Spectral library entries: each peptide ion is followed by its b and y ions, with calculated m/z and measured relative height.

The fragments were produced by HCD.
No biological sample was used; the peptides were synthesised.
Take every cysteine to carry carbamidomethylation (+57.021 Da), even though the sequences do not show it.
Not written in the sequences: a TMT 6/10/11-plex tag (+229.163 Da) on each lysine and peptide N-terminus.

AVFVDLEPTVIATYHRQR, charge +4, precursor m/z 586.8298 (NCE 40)
175.12 : 200 = y(1)
298.67 : 10 = y(4)++
301.21 : 180 = b(1)
303.18 : 40 = y(2)
380.20 : 20 = y(5)++
400.28 : 370 = b(2)
430.73 : 10 = y(6)++
459.28 : 20 = y(3)
466.25 : 50 = y(7)++
522.79 : 130 = y(8)++
547.34 : 510 = b(3)
572.32 : 170 = y(9)++
596.34 : 30 = y(4)
622.85 : 230 = y(10)++
646.41 : 150 = b(4)
671.37 : 640 = y(11)++
735.89 : 40 = y(12)++
759.40 : 30 = y(5)
761.44 : 1000 = b(5)
792.44 : 40 = y(13)++
849.95 : 40 = y(14)++
860.45 : 40 = y(6)
874.52 : 100 = b(6)
931.49 : 60 = y(7)
1003.57 : 60 = b(7)
1044.57 : 40 = y(8)

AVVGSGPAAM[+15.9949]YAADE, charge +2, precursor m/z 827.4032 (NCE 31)
148.06 : 200 = y(1)
263.09 : 511 = y(2)
301.21 : 133 = b(1)
334.12 : 200 = y(3)
400.28 : 422 = b(2)
405.16 : 133 = y(4)
499.34 : 689 = b(3)
556.37 : 267 = b(4)
568.22 : 222 = y(5)
643.40 : 422 = b(5)
700.42 : 778 = b(6)
715.26 : 67 = y(6)
797.47 : 22 = b(7)
868.51 : 823 = b(8)
939.55 : 1000 = b(9)
1086.58 : 622 = b(10)
1249.64 : 111 = b(11)
1320.68 : 67 = b(12)

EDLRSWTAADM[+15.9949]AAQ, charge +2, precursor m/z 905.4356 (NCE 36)
147.08 : 170 = y(1)
218.11 : 120 = y(2)
289.15 : 10 = y(3)
359.21 : 50 = b(1)
474.24 : 300 = b(2)
559.30 : 30 = b(7)++
587.32 : 20 = b(3)
594.81 : 50 = b(8)++
630.33 : 70 = b(9)++
687.85 : 1000 = b(10)++
743.42 : 20 = b(4)
761.36 : 170 = b(11)++
796.88 : 90 = b(12)++
830.46 : 10 = b(5)
832.40 : 30 = b(13)++
1117.58 : 20 = b(7)
1188.62 : 20 = b(8)
1259.66 : 20 = b(9)
1374.69 : 60 = b(10)

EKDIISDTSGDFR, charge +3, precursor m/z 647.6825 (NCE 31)
175.12 : 110 = y(1)
322.19 : 1000 = y(2)
359.21 : 20 = b(1)
416.25 : 520 = b(3)++
472.79 : 160 = b(4)++
529.34 : 140 = b(5)++
572.85 : 40 = b(6)++
581.27 : 10 = y(5)
630.37 : 320 = b(7)++
680.89 : 50 = b(8)++
682.32 : 100 = y(6)
724.41 : 30 = b(9)++
752.92 : 20 = b(10)++
791.92 : 20 = y(12)++
810.43 : 900 = b(11)++
831.50 : 20 = b(3)
883.96 : 50 = b(12)++
884.37 : 40 = y(8)
944.58 : 10 = b(4)
997.46 : 40 = y(9)
1110.54 : 50 = y(10)

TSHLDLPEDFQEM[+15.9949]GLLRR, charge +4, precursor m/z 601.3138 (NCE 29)
175.12 : 30 = y(1)
278.16 : 220 = b(3)++
331.22 : 10 = y(2)
334.70 : 70 = b(4)++
381.23 : 20 = y(6)++
392.21 : 1000 = b(5)++
418.25 : 70 = b(2)
448.76 : 130 = b(6)++
497.28 : 10 = b(7)++
502.92 : 120 = y(12)+++
555.31 : 280 = b(3)
583.31 : 90 = y(9)++
619.32 : 40 = b(9)++
640.82 : 60 = y(10)++
668.39 : 10 = b(4)
705.35 : 60 = y(11)++
753.87 : 490 = y(12)++
783.42 : 120 = b(5)
810.41 : 120 = y(13)++
867.93 : 170 = y(14)++
896.50 : 80 = b(6)
924.47 : 40 = y(15)++

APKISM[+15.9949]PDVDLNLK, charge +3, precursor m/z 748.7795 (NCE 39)
301.21 : 1000 = b(1)
376.28 : 980 = y(1)
378.26 : 260 = b(3)++
398.26 : 30 = b(2)
434.80 : 310 = b(4)++
478.32 : 910 = b(5)++
489.36 : 430 = y(2)
551.84 : 180 = b(6)++
571.83 : 40 = y(8)++
603.40 : 460 = y(3)
657.88 : 170 = b(8)++
707.41 : 30 = b(9)++
716.49 : 450 = y(4)
755.52 : 60 = b(3)
764.93 : 100 = b(10)++
821.47 : 20 = b(11)++
831.51 : 220 = y(5)
868.60 : 50 = b(4)
878.49 : 20 = b(12)++
930.58 : 210 = y(6)
935.03 : 10 = b(13)++
955.63 : 60 = b(5)
972.57 : 40 = y(13)++
1045.61 : 60 = y(7)
1102.67 : 10 = b(6)
1142.66 : 180 = y(8)

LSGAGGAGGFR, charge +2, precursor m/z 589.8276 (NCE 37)
175.12 : 640 = y(1)
322.19 : 30 = y(2)
343.25 : 450 = b(1)
379.21 : 20 = y(3)
430.29 : 190 = b(2)
436.23 : 50 = y(4)
487.31 : 130 = b(3)
507.27 : 40 = y(5)
558.34 : 170 = b(4)
564.29 : 70 = y(6)
615.37 : 130 = b(5)
621.31 : 140 = y(7)
672.39 : 410 = b(6)
692.35 : 100 = y(8)
743.42 : 190 = b(7)
749.37 : 300 = y(9)
800.45 : 230 = b(8)
836.40 : 1000 = y(10)
857.47 : 560 = b(9)

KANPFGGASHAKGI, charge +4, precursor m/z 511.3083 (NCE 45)
132.10 : 10 = y(1)
294.22 : 90 = b(1)++
329.74 : 90 = b(2)++
377.74 : 80 = y(5)++
386.76 : 1000 = b(3)++
435.28 : 140 = b(4)++
475.94 : 20 = b(10)+++
508.82 : 270 = b(5)++
513.80 : 20 = y(9)++
537.33 : 380 = b(6)++
546.38 : 420 = y(3)
565.84 : 910 = b(7)++
601.36 : 480 = b(8)++
617.42 : 530 = y(4)
635.86 : 200 = y(11)++
644.87 : 320 = b(9)++
658.47 : 40 = b(2)
754.48 : 60 = y(5)
772.51 : 130 = b(3)
841.51 : 20 = y(6)
1026.59 : 30 = y(9)

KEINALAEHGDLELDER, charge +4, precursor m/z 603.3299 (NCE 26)
175.12 : 60 = y(1)
304.16 : 780 = y(2)
358.74 : 30 = b(2)++
415.28 : 20 = b(3)++
419.19 : 20 = y(3)
472.30 : 10 = b(4)++
488.96 : 300 = b(9)+++
507.82 : 50 = b(5)++
507.96 : 150 = b(10)+++
532.27 : 50 = y(4)
542.26 : 140 = y(9)++
546.31 : 370 = b(11)+++
564.36 : 80 = b(6)++
584.00 : 150 = b(12)+++
606.78 : 20 = y(10)++
627.02 : 250 = b(13)+++
642.30 : 10 = y(11)++
661.32 : 70 = y(5)
664.40 : 380 = b(8)++
664.71 : 50 = b(14)+++
703.05 : 1000 = b(15)+++
732.93 : 20 = b(9)++
746.07 : 40 = b(16)+++
774.40 : 50 = y(6)
889.43 : 30 = y(7)
946.45 : 110 = y(8)